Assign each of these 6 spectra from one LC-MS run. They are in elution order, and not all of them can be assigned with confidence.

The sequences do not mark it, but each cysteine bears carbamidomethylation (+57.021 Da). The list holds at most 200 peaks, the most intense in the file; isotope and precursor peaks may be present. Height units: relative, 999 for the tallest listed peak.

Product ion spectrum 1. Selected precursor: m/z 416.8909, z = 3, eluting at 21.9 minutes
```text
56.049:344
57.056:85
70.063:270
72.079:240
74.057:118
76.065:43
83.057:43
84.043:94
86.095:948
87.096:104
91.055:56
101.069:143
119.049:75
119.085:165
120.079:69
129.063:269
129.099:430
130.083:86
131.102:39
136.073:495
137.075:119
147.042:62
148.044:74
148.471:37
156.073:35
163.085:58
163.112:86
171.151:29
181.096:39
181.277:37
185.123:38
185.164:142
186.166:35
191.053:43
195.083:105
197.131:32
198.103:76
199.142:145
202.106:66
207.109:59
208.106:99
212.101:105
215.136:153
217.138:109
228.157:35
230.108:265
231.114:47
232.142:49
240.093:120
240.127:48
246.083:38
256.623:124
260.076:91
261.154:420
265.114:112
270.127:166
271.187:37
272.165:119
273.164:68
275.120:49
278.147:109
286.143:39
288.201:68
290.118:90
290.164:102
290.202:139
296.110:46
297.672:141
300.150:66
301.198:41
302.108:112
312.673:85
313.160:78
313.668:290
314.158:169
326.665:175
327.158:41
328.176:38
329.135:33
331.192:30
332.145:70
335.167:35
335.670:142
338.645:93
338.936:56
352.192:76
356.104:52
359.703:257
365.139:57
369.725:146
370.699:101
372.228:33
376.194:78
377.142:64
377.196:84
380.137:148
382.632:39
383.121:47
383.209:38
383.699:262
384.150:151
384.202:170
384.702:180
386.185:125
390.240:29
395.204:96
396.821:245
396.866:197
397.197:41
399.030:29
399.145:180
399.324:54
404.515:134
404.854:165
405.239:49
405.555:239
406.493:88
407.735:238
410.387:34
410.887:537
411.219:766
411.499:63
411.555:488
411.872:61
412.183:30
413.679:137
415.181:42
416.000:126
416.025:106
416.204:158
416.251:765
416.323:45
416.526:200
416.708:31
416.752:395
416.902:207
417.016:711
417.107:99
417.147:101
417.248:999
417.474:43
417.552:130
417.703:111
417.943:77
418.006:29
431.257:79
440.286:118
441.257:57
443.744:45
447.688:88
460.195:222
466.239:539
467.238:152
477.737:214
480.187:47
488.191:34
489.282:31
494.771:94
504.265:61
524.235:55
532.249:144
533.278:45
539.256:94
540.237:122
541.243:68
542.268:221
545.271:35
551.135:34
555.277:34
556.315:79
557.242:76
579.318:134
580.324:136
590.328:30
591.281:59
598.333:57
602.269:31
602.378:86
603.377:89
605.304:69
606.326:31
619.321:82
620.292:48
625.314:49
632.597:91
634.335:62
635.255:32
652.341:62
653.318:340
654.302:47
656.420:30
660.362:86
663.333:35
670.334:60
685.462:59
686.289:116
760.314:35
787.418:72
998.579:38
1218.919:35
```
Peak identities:
y2 +GR	232.14
y3 +Y	395.20
y3(2+)	198.10
y4 +A	466.24
y5 +L	579.32
y5(2+)	290.16
y8(2+) +HGI	443.74
b5	557.24
b6 +I	670.33
b6(2+)	335.67
b2-H2O	208.11
b5-H2O	539.26
b5-NH3	540.24
b5-H2O(2+)	270.13
b6-NH3	653.32
b6-H2O(2+)	326.67
b6-NH3(2+)	327.16
b7-H2O(2+)	383.21
b7-NH3(2+)	383.70
a1	101.07
precursor-H2O(3+)	410.89
precursor-NH3(3+)	411.22
int. HHG	332.15
immonium P	70.06
immonium Q-NH3	84.04
immonium L/I	86.10
immonium Y	136.07
immonium Y+i	137.08
b7-NH3(2+)+i	384.20
precursor-NH3(3+)+i	411.56
y4+i	467.24
b5-NH3+i	541.24
Candidates, best first:
1) QPHHGILAYGR [70%]

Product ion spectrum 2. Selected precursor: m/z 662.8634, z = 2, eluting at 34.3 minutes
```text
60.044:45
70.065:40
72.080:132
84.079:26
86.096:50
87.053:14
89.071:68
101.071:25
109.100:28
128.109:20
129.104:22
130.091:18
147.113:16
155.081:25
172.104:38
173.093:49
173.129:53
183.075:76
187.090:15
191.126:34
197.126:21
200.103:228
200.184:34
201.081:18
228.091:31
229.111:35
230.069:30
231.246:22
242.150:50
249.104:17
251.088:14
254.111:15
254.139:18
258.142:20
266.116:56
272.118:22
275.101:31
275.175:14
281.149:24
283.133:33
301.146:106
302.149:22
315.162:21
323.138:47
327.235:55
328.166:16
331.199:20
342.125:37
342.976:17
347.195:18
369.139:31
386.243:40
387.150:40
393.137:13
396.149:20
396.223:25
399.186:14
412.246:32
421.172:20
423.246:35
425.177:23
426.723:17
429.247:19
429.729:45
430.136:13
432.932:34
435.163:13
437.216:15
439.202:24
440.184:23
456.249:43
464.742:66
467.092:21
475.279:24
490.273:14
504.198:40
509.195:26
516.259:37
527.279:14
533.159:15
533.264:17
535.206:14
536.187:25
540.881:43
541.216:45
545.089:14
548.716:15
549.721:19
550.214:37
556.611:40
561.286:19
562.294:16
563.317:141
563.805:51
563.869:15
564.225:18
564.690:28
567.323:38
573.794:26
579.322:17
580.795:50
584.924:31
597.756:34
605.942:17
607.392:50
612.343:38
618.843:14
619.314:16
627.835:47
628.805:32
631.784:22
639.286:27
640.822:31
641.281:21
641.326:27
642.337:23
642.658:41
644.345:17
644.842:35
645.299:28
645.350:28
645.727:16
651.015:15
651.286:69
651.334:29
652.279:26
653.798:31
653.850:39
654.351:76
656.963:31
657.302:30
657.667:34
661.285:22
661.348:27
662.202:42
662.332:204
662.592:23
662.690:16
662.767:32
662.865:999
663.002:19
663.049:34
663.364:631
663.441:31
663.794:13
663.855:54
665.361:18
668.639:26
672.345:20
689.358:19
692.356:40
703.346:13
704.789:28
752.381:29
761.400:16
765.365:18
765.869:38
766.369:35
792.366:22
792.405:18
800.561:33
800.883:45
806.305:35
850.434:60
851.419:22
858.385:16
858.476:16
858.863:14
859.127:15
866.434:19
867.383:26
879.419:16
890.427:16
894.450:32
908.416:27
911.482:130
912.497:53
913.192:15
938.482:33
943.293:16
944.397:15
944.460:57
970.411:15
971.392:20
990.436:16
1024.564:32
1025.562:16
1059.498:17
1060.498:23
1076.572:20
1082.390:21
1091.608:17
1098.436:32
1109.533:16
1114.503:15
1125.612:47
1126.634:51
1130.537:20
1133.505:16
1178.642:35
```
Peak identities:
y1 +K	147.11
y4 +SLQ	475.28
y5 +H	612.34
y8 +GEL	911.48
y8(2+)	456.25
y9 +L	1024.56
y10 +T	1125.61
y10(2+)	563.32
b2 +AQ	200.10
b3 +T	301.15
b8	850.43
y2-NH3	258.14
y8-NH3	894.45
b2-NH3	183.08
b3-H2O	283.13
b4-H2O	396.22
b11-H2O(2+)	580.80
a2	172.10
precursor-H2O(2+)	653.85
precursor-NH3(2+)	654.35
immonium S	60.04
immonium K-NH3	84.08
immonium L/I	86.10
immonium Q	101.07
b3+i	302.15
y9+i	1025.56
Candidates, best first:
1) AQTLGELHSLQK [90%]
Bonds covered: 6 of 11 | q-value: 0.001

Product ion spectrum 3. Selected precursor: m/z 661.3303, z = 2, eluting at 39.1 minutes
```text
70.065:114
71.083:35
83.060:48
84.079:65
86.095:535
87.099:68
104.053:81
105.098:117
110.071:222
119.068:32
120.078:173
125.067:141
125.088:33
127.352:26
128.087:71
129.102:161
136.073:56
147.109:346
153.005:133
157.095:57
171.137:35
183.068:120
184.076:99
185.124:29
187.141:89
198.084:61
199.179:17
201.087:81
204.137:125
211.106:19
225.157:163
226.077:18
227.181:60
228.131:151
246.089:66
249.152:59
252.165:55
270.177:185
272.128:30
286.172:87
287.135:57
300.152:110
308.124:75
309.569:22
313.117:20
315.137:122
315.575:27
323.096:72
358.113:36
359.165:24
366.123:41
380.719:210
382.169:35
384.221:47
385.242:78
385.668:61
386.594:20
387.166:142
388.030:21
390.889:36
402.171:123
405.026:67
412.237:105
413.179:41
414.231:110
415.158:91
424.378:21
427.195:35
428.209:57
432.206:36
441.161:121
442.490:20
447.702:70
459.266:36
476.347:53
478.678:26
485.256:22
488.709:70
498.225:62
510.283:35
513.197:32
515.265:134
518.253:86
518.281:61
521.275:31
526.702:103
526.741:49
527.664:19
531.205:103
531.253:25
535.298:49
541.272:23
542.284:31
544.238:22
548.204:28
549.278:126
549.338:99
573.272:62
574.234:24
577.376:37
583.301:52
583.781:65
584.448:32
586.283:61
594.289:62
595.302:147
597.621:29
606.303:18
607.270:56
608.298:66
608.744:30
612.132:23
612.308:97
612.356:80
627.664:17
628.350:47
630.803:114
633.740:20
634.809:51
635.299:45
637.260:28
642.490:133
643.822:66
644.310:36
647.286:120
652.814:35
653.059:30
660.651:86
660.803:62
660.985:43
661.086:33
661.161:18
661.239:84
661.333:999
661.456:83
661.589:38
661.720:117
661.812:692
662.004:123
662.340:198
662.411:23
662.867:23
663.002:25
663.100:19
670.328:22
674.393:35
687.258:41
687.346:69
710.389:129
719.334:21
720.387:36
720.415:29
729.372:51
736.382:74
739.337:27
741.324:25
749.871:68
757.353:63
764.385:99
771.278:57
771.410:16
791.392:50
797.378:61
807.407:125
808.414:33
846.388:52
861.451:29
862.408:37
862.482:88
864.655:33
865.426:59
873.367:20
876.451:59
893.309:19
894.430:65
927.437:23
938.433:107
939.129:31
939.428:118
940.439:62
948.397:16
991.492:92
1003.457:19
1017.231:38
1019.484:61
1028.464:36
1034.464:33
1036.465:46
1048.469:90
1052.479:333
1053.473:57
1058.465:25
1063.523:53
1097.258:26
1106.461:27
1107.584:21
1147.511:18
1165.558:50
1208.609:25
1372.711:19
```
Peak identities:
y1 +K	147.11
y7	807.41
y8 +M	938.43
y9 +N	1052.48
y9(2+)	526.74
y10 +I	1165.56
b2 +GV	157.10
b3 +I	270.18
b4 +N	384.22
b5 +M	515.27
b7 +AT	687.35
y6-NH3	719.33
y9-H2O	1034.46
b3-H2O	252.17
b5-NH3	498.23
b7-NH3	670.33
b10-H2O	1058.47
a2	129.10
precursor-NH3(2+)	652.81
immonium K-NH3	84.08
immonium L/I	86.10
immonium M	104.05
immonium L/I+i	87.10
y7+i	808.41
Candidates, best first:
1) GVINMATCQTVK [90%]
Bonds covered: 6 of 11 | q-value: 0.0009

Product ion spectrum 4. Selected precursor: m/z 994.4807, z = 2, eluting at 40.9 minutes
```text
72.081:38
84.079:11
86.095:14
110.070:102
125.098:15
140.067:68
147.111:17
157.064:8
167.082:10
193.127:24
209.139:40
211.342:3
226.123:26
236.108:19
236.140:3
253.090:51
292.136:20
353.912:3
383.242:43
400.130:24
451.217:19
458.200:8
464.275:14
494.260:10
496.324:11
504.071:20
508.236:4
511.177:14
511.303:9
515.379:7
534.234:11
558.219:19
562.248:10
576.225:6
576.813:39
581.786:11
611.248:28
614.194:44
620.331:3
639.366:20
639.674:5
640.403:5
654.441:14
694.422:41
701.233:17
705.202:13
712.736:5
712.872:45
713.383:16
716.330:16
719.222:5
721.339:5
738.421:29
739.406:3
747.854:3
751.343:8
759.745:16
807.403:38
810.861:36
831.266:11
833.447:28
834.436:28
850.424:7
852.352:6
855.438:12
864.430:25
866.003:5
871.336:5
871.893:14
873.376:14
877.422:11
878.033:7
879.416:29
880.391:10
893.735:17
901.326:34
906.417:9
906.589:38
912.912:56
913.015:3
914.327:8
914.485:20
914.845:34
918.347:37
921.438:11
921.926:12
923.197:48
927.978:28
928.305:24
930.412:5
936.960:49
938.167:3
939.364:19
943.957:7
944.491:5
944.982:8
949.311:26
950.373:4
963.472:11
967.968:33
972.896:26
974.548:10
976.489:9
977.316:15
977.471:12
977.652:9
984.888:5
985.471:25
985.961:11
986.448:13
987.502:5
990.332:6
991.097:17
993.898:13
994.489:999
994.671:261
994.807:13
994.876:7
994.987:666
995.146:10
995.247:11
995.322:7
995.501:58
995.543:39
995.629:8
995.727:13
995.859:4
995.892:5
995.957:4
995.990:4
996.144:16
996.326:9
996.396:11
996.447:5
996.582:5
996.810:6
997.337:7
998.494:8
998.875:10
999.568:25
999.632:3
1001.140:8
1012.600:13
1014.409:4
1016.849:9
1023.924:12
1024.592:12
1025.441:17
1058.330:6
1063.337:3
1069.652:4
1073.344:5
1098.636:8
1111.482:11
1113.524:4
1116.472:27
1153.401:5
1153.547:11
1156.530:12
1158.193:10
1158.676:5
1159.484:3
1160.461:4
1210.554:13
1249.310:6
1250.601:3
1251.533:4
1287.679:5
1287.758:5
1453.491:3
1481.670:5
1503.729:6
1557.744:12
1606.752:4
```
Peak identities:
y1 +K	147.11
y3 +HV	383.24
y4 +Q	511.30
y5 +Q	639.37
y6 +V	738.42
y8 +HV	974.55
y10 +AL	1158.68
y16(2+)	936.96
b8	901.33
b9 +L	1014.41
b15(2+)	871.89
b16(2+) +V	921.44
y4-NH3	494.26
y16-H2O(2+)	927.98
b9-H2O	996.40
b16-NH3(2+)	912.91
precursor-H2O(2+)	985.47
int. EDHE	511.18
immonium V	72.08
immonium L/I	86.10
immonium H	110.07
Candidates, best first:
1) DFGEDHEALHVVQQHVK [99%]
Bonds covered: 10 of 16 | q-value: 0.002

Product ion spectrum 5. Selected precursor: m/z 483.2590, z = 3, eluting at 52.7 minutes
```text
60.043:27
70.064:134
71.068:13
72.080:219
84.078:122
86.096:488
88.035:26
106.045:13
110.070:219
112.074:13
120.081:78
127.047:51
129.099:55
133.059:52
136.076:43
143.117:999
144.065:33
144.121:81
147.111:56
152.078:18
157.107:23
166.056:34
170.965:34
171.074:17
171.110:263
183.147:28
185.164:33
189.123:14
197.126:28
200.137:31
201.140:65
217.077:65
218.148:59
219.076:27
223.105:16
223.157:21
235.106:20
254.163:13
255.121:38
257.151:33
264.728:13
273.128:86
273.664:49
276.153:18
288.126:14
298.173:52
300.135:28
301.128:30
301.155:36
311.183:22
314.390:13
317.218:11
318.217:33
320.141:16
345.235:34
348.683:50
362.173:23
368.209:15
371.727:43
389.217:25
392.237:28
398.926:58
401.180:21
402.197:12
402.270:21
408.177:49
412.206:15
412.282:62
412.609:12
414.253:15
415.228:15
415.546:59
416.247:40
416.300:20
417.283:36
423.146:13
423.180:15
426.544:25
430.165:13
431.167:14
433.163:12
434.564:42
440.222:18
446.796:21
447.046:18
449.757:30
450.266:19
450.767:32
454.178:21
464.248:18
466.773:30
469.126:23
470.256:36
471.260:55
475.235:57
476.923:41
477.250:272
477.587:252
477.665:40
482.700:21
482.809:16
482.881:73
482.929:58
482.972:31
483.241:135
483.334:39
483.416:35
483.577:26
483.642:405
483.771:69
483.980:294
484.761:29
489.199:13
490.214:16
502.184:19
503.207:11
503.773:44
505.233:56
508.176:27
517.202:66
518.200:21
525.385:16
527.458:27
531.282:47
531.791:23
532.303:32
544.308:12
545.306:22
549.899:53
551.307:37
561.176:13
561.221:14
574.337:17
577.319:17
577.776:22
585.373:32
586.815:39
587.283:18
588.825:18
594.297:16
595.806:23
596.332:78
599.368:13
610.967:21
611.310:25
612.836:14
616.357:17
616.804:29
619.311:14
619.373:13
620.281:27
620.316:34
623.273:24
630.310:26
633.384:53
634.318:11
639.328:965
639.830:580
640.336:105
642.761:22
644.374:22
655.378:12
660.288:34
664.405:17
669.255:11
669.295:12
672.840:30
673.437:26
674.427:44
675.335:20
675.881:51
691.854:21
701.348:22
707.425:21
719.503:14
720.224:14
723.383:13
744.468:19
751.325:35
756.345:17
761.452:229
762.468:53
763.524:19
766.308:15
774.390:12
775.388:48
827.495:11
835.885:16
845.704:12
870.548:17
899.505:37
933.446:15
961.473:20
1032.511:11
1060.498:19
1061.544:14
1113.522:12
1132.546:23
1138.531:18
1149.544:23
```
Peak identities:
y1 +K	147.11
y2 +A	218.15
y3 +V	317.22
y5 +SF	551.31
y6 +I	664.41
y7 +P	761.45
y8(2+) +H	449.76
y9(2+) +Y	531.28
y10(2+) +E	595.81
y11(2+) +S	639.33
y12(3+) +L	464.25
b2 +GL	171.11
y2-H2O	200.14
y10-H2O(2+)	586.82
y11-H2O(2+)	630.31
b6-H2O	669.30
b8-H2O(2+)	440.22
b10-H2O	1113.52
a2	143.12
precursor-H2O(3+)	477.25
int. SF	235.11
int. PIS	298.17
int. YH	301.13
int. SEYH	517.20
int. PISFV	544.31
immonium S	60.04
immonium P	70.06
immonium V	72.08
immonium L/I	86.10
immonium H	110.07
immonium F	120.08
immonium Y	136.08
immonium P+i	71.07
a2+i	144.12
precursor-H2O(3+)+i	477.59
y11(2+)+i	639.83
y11(2+)+2i	640.34
Candidates, best first:
1) GLSEYHPISFVAK [90%]
Bonds covered: 11 of 12 | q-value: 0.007

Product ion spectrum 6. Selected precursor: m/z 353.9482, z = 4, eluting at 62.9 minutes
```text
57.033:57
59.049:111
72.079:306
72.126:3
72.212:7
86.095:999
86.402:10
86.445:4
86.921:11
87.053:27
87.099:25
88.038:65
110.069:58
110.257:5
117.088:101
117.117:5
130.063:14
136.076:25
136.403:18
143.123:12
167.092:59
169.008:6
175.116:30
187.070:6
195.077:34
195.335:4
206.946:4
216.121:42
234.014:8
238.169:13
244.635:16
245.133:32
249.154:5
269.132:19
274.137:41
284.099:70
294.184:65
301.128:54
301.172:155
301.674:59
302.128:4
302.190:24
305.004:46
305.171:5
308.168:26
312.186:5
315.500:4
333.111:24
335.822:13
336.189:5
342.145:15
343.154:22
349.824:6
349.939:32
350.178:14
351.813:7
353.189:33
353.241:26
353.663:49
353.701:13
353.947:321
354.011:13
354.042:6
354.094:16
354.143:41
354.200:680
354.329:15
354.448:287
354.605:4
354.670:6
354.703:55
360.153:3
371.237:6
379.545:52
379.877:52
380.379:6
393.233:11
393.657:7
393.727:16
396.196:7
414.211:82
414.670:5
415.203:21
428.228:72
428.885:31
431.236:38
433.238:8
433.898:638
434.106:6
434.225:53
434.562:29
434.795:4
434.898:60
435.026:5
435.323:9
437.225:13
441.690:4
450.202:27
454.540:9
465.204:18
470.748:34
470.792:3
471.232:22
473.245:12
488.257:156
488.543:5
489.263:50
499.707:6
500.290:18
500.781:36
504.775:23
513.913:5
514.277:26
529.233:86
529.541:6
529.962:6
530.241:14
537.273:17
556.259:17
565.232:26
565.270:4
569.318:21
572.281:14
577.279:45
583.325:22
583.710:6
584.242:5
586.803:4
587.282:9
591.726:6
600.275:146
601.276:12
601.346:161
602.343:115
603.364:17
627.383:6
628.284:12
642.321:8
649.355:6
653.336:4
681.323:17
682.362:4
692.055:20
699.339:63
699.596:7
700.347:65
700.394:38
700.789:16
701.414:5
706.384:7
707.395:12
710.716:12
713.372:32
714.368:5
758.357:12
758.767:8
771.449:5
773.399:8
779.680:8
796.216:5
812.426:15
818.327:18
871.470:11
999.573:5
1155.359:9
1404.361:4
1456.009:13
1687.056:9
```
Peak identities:
y2 +FK	294.18
y3 +H	431.24
y3(2+)	216.12
y4 +G	488.26
y4(2+)	244.64
y5 +L	601.35
y5(2+)	301.17
y7 +AV	771.45
y9 +LD	999.57
y9(2+)	500.29
y10(3+) +H	379.55
y11(3+) +Y	433.90
b3 +LYH	414.21
b5 +LD	642.32
b6 +A	713.37
b7 +V	812.43
y4-NH3	471.23
b3-H2O	396.20
a2	249.15
precursor(4+)	353.95
int. DA	187.07
int. YH	301.13
int. LGH	308.17
immonium V	72.08
immonium L/I	86.10
immonium D	88.04
immonium H	110.07
immonium Y	136.08
y5(2+)+i	301.67
int. YH+i	302.13
y10(3+)+i	379.88
y4+i	489.26
Candidates, best first:
1) LYHLDAVLGHFK [99%]
Bonds covered: 9 of 11 | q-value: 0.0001

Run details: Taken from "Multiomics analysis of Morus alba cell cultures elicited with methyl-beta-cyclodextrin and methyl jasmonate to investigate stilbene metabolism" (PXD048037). Sample from Morus alba. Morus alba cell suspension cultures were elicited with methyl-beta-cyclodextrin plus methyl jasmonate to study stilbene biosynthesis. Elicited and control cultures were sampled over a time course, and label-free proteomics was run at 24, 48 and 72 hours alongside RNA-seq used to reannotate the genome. Proteolysis was carried out with trypsin. Fragment spectra were generated by CID and measured on 6550 iFunnel Q-TOF LC/MS.